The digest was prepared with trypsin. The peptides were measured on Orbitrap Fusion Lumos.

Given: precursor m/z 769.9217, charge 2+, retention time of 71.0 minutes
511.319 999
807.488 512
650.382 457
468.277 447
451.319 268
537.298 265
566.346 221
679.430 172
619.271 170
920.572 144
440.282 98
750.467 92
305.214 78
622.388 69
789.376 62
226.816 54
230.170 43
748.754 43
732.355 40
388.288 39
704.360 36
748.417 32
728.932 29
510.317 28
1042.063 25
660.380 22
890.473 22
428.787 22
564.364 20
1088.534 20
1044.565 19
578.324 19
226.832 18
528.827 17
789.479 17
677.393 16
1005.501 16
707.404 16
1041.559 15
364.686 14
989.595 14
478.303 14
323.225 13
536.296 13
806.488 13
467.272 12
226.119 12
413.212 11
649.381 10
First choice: [+304.2071]-YC[+47.9847]LGAIDK[+304.2071]
Certainty: 80%
Also possible: [+304.2071]-YC[+47.9847]LGALDK[+304.2071] (confidence 10%)
Fragment annotation, taking the likeliest candidate:
  305.214 whole tag
  440.282 a1
  451.319 y1
  468.277 b1
  566.346 y2
  619.271 b2
  679.430 y3
  704.360 a3
  732.355 b3
  750.467 y4
  789.376 b4
  789.479 y5-H2O
  807.488 y5
  920.572 y6
  1088.534 b7